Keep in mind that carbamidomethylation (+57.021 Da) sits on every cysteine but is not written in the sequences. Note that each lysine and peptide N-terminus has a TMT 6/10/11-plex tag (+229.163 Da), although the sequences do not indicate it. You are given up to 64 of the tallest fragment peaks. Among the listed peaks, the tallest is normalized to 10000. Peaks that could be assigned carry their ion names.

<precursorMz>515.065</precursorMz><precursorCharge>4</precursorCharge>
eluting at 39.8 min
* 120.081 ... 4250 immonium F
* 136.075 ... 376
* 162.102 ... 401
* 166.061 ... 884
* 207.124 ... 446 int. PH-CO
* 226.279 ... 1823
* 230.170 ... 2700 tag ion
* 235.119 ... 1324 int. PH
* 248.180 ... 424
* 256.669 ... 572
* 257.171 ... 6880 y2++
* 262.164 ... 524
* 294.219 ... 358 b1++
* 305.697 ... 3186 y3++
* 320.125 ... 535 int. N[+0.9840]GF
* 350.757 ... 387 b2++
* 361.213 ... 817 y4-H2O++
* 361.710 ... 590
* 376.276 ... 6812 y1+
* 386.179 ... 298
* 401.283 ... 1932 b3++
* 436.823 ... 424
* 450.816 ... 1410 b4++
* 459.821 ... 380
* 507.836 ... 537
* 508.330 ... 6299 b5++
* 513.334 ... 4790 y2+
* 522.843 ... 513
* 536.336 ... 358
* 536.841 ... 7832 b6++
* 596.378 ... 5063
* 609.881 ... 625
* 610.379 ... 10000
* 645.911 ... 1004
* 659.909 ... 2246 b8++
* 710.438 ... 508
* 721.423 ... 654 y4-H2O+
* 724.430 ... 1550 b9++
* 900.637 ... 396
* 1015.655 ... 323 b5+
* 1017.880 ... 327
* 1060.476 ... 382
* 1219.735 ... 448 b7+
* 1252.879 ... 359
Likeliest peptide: KLTVN[+0.9840]GFVEPHK, probability 99%
Mods: deamidation on N5
Molecular formula: C87[13C]12H160N19[15N]3O24
Theoretical neutral mass: 2056.2289 Da
Share of listed intensity explained: 67%
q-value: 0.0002
Source protein: Importin-11 (IPO11, Q9UI26)
Organism: Homo sapiens

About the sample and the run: The biological material was derived from Homo sapiens. The sample: strain: SaOS-2; material: osteosarcoma cells; tmt mix: MST4 overexpression and empty vector control, three replicates each. Protease used: trypsin. The measurements used Orbitrap Fusion as the mass spectrometer and HCD for fragmentation.